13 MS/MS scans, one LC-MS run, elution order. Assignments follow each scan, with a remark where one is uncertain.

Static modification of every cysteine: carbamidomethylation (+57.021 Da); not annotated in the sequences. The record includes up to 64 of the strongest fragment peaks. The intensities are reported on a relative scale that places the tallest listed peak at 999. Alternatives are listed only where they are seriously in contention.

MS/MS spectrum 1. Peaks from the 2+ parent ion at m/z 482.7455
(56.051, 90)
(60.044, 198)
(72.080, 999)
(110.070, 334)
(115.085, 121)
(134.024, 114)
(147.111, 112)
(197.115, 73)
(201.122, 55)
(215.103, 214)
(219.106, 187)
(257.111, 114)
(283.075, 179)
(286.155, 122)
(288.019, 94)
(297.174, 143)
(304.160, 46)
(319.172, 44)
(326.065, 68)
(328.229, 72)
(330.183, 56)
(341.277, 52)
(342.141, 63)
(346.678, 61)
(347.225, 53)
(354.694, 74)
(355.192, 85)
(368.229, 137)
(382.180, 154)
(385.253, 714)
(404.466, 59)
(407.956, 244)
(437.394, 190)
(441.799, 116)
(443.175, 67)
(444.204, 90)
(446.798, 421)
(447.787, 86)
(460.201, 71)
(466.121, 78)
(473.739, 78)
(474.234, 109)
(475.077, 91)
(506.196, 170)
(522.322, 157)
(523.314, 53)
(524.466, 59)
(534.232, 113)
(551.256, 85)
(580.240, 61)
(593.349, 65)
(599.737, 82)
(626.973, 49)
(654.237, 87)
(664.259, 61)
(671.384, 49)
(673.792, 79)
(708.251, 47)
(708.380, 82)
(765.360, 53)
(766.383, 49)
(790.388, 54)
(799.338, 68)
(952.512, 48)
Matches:
#1 [Formyl]-EVDAHPIR	85%
Order taken from the database: E1-V2, P6-I7
Assigned peaks: 72.080 imm. V | 110.070 imm. H | 257.111 b2 | 297.174 y5++ | 354.694 y6++ | 368.229 y3-NH3 | 385.253 y3 | 443.175 b4 | 473.739 prec-H2O++ | 474.234 prec-NH3++ | 522.322 y4 | 580.240 b5 | 593.349 y5 | 708.380 y6 | 790.388 b7

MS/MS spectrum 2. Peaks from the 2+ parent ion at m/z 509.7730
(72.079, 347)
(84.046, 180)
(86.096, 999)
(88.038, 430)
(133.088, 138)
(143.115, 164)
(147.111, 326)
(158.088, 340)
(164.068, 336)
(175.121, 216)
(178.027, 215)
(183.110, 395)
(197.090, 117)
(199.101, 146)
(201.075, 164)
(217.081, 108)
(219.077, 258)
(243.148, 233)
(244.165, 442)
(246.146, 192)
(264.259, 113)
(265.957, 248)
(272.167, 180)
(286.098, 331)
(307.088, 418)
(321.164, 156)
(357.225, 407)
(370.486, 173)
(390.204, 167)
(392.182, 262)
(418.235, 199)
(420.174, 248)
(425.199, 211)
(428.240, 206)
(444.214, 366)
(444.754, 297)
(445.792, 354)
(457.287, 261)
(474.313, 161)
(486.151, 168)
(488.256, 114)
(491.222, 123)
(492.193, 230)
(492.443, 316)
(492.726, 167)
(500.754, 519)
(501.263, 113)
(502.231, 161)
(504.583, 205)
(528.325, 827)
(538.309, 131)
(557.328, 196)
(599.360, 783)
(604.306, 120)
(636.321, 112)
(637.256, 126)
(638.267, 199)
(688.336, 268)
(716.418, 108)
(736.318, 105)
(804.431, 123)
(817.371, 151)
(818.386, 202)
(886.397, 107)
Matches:
#1 [Formyl]-YDIAAGRPK	80%
Assigned peaks: 86.096 imm. L/I | 88.038 imm. D | 147.111 y1 | 164.068 a1 | 244.165 y2 | 307.088 b2 | 392.182 a3 | 420.174 b3 | 457.287 y4 | 491.222 b4 | 501.263 prec-NH3++ | 528.325 y5 | 599.360 y6

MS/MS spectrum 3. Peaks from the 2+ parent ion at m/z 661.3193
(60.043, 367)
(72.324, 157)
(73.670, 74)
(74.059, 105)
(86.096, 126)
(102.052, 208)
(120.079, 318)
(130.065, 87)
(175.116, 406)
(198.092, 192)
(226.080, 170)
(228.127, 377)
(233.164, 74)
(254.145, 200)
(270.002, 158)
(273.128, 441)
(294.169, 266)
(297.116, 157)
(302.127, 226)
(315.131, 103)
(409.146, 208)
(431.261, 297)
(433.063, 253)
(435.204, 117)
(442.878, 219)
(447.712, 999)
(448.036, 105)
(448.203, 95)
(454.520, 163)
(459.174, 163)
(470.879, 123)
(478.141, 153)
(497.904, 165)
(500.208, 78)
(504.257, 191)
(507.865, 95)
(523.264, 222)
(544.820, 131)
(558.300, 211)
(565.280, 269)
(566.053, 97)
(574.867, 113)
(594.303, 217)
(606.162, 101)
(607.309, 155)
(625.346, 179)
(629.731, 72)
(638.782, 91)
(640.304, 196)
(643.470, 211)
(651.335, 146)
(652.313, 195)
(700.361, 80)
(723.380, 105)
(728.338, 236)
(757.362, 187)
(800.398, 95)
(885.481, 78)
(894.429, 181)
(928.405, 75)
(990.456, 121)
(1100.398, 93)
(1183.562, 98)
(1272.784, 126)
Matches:
#1 [Formyl]-NTALHYAAGYGR	80%
#2 NT[Formyl]ALHYAAGYGR	5%
Assigned peaks, assuming the first: 86.096 imm. L/I | 175.116 y1 | 226.080 b2-H2O | 297.116 b3-H2O | 315.131 b3 | 435.204 y4-NH3 | 447.712 y8++ | 504.257 y9++ | 523.264 y5 | 565.280 b5 | 594.303 y6 | 652.313 prec-H2O++ | 728.338 b6 | 757.362 y7 | 894.429 y8

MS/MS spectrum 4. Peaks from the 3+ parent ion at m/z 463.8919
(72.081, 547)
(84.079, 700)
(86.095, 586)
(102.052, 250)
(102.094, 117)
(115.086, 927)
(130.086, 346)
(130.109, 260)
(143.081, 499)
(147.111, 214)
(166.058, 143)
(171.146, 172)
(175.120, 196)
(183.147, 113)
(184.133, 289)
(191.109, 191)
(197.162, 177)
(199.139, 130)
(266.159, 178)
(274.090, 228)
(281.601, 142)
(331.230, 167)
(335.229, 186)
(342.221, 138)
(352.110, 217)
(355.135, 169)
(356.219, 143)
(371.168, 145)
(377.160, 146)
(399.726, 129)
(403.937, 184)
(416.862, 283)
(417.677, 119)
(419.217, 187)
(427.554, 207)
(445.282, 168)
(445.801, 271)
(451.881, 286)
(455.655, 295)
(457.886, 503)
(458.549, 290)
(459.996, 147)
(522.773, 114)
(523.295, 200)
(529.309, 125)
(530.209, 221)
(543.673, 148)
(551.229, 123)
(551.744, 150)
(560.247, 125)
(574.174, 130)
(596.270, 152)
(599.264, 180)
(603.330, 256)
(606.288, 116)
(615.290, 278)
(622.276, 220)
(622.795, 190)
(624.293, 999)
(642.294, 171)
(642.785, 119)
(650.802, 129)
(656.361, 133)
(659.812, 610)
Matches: no confident match

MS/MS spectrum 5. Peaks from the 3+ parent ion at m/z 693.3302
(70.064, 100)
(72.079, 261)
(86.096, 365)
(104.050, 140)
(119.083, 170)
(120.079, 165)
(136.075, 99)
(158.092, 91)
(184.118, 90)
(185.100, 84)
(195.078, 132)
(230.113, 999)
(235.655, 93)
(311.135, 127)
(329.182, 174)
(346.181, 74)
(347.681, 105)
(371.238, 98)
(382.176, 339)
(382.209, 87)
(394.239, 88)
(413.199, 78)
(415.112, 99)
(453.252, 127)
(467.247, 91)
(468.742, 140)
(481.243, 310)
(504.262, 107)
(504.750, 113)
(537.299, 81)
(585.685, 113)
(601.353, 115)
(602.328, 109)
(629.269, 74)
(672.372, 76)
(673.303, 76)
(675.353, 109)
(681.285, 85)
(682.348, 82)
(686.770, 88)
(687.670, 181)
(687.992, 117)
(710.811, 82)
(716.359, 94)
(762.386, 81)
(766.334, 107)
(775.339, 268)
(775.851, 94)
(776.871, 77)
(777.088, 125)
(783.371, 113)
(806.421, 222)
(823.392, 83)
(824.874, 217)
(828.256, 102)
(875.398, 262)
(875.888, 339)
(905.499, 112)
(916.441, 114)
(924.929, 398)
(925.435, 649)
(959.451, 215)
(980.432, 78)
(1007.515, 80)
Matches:
#1 TQVTVEYYNDNGAMVPVR, carrying a sodium ion in place of a proton (+21.982 Da) at an undetermined site	40%
Assigned peaks: 70.064 imm. P | 72.079 imm. V | 104.050 imm. M | 136.075 imm. Y | 158.092 y1-NH3 | 230.113 b2 | 235.655 y4++ | 329.182 b3 | 371.238 y3 | 413.199 b4-NH3 | 601.353 y5 | 710.811 y12++ | 766.334 y13-H2O++ | 775.339 y13++ | 824.874 y14++ | 875.398 y15++ | 924.929 y16++ | 925.435 y16++ iso1

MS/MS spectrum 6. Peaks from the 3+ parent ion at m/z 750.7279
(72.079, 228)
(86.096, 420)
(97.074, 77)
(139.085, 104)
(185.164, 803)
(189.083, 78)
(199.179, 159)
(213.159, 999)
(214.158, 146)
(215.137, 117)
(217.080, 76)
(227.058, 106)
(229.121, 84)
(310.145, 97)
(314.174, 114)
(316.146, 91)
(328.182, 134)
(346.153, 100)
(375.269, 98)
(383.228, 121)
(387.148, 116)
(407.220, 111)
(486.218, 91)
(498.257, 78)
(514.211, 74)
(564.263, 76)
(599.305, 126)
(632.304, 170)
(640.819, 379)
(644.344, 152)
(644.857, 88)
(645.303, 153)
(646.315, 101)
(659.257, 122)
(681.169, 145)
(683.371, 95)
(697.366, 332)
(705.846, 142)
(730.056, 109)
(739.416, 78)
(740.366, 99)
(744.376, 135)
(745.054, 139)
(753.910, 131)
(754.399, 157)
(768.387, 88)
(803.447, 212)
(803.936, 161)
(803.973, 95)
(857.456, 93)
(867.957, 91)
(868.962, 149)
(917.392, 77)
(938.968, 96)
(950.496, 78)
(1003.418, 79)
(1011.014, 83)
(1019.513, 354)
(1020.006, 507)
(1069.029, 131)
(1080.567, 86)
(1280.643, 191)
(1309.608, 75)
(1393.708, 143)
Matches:
#1 LVSTS[Formyl]EVILPNSENTVGGHLR	30%
#2 LVS[Formyl]TSEVILPNSENTVGGHLR	10%
Assigned peaks, assuming the first: 72.079 imm. V | 86.096 imm. L/I | 185.164 a2 | 213.159 b2 | 217.080 internal TS[Formyl] | 383.228 b4-H2O | 498.257 b5-H2O | 632.304 y12-NH3++ | 640.819 y12++ | 645.303 b6 | 697.366 y13++ | 739.416 y7 | 744.376 b7 | 745.054 prec-NH3+++ | 753.910 y14++ | 803.447 y15++ | 857.456 b8 | 867.957 y16++ | 1011.014 y19-NH3++ | 1019.513 y19++ | 1020.006 y19++ iso1 | 1069.029 y20++ | 1280.643 y12 | 1393.708 y13

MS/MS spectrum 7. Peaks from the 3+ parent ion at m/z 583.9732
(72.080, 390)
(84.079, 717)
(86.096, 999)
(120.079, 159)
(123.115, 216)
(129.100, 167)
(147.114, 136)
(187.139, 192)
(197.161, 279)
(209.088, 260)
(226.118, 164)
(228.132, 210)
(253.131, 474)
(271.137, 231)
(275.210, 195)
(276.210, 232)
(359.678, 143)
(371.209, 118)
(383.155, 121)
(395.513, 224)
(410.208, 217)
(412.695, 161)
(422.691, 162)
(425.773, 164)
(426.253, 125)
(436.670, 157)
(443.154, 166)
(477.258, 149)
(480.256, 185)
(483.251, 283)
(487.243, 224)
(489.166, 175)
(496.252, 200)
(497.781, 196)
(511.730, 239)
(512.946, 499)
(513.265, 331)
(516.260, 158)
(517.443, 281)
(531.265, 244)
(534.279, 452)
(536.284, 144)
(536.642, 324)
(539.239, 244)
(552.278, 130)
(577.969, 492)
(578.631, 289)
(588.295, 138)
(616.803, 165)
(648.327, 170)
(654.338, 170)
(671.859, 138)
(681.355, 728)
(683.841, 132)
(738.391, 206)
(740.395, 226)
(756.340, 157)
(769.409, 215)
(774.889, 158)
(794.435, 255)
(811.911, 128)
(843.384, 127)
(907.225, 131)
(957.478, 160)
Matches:
#1 [Formyl]-NKLEGDASLLFGSDKK	85%
Order taken from the database: N1-K2, G5-A7, S13-D14
Assigned peaks: 84.079 imm. K-NH3 | 86.096 imm. L/I | 120.079 imm. F | 129.100 y1-H2O | 147.114 y1 | 253.131 b2-H2O | 271.137 b2 | 275.210 y2 | 477.258 y4 | 497.781 y9++ | 513.265 b4 | 534.279 y5 | 552.278 b5-H2O | 577.969 prec-H2O+++ | 681.355 y6 | 683.841 y13++ | 740.395 y14++ | 756.340 b7 | 794.435 y7 | 843.384 b8

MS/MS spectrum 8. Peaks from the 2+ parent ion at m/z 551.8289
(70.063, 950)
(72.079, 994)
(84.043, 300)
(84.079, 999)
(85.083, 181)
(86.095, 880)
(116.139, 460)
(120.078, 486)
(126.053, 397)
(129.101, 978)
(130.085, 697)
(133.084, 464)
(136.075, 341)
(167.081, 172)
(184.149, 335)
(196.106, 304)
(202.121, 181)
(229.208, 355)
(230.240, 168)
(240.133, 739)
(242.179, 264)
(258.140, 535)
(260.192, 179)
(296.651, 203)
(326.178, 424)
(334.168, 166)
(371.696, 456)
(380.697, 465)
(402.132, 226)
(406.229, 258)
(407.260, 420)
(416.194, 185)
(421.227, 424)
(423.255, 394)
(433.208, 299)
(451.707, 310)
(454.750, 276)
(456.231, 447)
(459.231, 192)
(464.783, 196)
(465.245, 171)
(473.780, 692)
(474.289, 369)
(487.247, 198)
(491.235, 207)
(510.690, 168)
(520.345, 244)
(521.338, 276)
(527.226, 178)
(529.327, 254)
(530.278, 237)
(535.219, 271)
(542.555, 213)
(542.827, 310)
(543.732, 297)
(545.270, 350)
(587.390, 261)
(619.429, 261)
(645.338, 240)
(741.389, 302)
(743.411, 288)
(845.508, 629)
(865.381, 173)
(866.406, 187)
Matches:
#1 K[Formyl]TPEVIFLK	65%
#2 KT[Formyl]PEVIFLK	15%
#3 [Formyl]-KTPEVIFLK	15%
Assigned peaks, assuming the first: 70.063 imm. P | 72.079 imm. V | 84.043 imm. E-H2O | 84.079 imm. K-NH3 | 85.083 imm. K-NH3 iso1 | 86.095 imm. L/I | 120.078 imm. F | 129.101 a1 | 130.085 y1-NH3 | 240.133 b2-H2O | 258.140 b2 | 260.192 y2 | 407.260 y3 | 423.255 y7++ | 464.783 y8-H2O++ | 473.780 y8++ | 520.345 y4 | 542.827 prec-H2O++ | 845.508 y7

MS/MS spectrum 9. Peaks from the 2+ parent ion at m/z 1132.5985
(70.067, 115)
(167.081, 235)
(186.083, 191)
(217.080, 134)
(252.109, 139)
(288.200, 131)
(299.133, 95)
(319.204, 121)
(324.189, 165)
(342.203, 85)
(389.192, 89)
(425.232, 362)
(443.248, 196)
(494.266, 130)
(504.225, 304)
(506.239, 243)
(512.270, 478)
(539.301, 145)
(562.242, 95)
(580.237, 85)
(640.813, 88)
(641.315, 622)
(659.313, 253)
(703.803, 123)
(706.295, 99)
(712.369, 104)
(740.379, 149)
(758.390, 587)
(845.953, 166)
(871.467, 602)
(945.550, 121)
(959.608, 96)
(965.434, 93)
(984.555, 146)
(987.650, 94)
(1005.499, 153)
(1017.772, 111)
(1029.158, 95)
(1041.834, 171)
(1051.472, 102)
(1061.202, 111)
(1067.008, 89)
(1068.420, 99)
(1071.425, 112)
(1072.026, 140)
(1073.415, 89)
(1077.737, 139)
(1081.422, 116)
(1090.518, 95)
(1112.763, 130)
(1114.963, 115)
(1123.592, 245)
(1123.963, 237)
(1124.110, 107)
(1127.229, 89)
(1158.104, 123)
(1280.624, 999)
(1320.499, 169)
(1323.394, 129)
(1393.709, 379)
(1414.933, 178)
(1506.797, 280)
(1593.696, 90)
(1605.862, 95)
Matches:
#1 [Formyl]-LISTSEVILPNSENTVGGHLR	40%
Assigned peaks: 217.080 internal SE | 252.109 internal GGH | 288.200 y2 | 299.133 internal PNS | 324.189 b3-H2O | 342.203 b3 | 425.232 b4-H2O | 443.248 b4 | 512.270 b5-H2O | 539.301 y5 | 640.813 y12++ | 641.315 b6-H2O | 659.313 b6 | 740.379 b7-H2O | 758.390 b7 | 871.467 b8 | 984.555 b9 | 1005.499 y19++ | 1123.592 prec-H2O++ | 1280.624 y12 | 1393.709 y13 | 1506.797 y14 | 1605.862 y15

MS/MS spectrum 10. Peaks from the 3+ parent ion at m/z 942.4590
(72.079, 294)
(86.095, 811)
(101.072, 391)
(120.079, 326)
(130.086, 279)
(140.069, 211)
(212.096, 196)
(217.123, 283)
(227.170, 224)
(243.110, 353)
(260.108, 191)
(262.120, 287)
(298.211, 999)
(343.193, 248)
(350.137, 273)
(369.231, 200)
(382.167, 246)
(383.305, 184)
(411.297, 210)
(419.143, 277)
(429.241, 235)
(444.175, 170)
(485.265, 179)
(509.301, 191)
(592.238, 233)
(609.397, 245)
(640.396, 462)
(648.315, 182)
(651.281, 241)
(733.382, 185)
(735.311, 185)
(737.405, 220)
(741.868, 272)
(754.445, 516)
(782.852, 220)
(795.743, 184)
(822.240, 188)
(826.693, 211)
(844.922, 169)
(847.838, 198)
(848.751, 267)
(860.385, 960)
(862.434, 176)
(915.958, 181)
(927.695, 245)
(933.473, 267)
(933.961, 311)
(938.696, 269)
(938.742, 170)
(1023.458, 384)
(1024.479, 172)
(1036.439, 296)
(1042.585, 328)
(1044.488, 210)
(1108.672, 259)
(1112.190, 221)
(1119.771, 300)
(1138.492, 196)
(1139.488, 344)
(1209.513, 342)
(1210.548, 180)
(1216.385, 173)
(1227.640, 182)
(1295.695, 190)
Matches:
#1 ILAIGTANPSNFFNQVDYPDYYFR	90%
Order taken from the database: I1-A3, G5-A7, P9-V16, Y21-R24
Assigned peaks: 72.079 imm. V | 86.095 imm. L/I | 101.072 imm. Q | 120.079 imm. F | 298.211 b3 | 382.167 y5++ | 411.297 b4 | 640.396 b7 | 648.315 y4 | 737.405 b8-NH3 | 754.445 b8 | 860.385 y6 | 1023.458 y7 | 1138.492 y8

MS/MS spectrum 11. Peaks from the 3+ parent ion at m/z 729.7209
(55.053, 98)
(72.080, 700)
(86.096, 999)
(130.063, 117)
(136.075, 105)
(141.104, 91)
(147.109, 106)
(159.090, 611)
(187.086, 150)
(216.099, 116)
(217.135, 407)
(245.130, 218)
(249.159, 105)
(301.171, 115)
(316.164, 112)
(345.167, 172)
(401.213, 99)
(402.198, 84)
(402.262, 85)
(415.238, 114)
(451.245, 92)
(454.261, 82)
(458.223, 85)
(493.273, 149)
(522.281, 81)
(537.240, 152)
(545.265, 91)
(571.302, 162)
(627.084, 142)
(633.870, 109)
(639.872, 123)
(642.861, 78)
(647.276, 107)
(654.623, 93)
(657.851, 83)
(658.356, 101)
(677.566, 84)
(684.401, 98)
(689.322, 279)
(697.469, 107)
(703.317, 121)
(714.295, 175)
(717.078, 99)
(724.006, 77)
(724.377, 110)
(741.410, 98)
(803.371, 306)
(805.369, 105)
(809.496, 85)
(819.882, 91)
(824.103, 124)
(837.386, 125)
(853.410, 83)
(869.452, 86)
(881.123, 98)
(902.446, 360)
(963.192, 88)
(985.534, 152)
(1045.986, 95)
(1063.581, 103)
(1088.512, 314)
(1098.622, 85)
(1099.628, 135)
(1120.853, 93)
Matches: unknown

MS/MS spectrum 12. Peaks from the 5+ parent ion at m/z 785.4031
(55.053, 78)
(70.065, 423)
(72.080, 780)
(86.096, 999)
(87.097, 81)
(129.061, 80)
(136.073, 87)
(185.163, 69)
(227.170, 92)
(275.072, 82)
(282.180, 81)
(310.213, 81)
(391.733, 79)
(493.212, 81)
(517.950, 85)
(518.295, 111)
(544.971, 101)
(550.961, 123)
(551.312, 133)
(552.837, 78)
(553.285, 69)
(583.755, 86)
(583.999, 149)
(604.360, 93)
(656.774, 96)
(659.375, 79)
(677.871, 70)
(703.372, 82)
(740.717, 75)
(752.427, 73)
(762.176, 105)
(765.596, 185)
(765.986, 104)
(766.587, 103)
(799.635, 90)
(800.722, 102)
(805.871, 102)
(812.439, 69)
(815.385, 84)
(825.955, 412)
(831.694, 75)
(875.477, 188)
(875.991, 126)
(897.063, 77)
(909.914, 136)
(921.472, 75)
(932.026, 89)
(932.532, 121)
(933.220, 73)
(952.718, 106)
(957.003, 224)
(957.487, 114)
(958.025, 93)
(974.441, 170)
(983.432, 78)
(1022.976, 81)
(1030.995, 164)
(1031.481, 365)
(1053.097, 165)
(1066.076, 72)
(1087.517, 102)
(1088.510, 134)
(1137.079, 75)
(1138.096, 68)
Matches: no reliable match

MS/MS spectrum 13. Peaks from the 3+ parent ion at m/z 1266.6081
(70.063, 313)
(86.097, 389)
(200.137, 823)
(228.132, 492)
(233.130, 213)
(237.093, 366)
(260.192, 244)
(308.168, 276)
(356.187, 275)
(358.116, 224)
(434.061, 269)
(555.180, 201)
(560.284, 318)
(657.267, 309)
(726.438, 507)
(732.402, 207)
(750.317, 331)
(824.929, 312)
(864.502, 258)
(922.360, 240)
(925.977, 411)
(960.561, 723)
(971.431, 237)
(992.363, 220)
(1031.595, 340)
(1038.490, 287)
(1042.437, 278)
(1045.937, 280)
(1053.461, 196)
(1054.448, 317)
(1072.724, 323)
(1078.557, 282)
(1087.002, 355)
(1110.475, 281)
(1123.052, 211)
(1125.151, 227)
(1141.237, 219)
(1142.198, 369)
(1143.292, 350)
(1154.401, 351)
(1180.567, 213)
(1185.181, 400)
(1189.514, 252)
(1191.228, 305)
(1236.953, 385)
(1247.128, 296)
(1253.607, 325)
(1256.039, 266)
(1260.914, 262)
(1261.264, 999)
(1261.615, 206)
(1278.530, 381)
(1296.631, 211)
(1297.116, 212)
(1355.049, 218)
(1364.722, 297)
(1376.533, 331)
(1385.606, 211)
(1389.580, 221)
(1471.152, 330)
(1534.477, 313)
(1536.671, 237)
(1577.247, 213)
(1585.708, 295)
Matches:
#1 NIQTCLEEAFSPYGISDWNSVFWAPHPGGAAIIK and a sodium ion in place of a proton (+21.982 Da), position not fixed by the fragments	40%
Assigned peaks: 70.063 imm. P | 86.097 imm. L/I | 200.137 a2 | 228.132 b2 | 260.192 y2 | 356.187 b3 | 726.438 y8 | 732.402 y14++ | 925.977 y17++ | 960.561 y10 | 971.431 b8-NH3 | 1031.595 y11 | 1042.437 b9-NH3 | 1123.052 y21++ | 1189.514 b10-NH3 | 1260.914 prec-NH3+++ | 1296.631 y24++ | 1364.722 y13 | 1536.671 b26++

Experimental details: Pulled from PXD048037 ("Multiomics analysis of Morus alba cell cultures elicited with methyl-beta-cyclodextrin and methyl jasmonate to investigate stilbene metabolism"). The sample was prepared from Morus alba. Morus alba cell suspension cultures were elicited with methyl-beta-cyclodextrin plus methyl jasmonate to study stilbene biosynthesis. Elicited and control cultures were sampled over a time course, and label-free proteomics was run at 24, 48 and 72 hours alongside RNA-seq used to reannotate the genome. Conditions of this sample: material: suspension culture cells; extract: total protein, phenol extraction, tryptic digest; time: 48 h. The protease here was trypsin. The measurements used 6550 iFunnel Q-TOF LC/MS as the mass spectrometer and CID for fragmentation.